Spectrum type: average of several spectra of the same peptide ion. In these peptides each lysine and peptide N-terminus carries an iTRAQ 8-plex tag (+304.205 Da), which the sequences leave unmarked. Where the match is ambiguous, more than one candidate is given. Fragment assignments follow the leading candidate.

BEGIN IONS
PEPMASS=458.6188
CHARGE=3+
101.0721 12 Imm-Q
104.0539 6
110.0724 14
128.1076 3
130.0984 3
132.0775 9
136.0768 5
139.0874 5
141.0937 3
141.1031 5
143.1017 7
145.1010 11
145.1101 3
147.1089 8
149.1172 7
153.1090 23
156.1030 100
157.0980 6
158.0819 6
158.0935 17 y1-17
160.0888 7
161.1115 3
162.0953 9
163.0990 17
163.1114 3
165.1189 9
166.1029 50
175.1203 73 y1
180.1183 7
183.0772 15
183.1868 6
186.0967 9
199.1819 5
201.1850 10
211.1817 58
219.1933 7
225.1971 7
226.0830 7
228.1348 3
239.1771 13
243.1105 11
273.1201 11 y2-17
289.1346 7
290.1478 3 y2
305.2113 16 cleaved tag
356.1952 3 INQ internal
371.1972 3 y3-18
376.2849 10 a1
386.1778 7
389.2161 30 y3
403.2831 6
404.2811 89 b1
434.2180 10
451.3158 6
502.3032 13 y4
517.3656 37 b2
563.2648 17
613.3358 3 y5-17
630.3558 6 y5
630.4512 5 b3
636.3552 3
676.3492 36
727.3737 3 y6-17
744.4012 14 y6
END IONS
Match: VIINQIVDR
Confidence: firm
Modified residues: only the fixed ones
Monoisotopic mass: 1372.8345 Da
Matched intensity: 38%
Backbone bonds with an ion: 8 of 8
Order not fixed by the main ion series: none

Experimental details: The sample material stems from Escherichia coli. Fragmentation technique: HCD.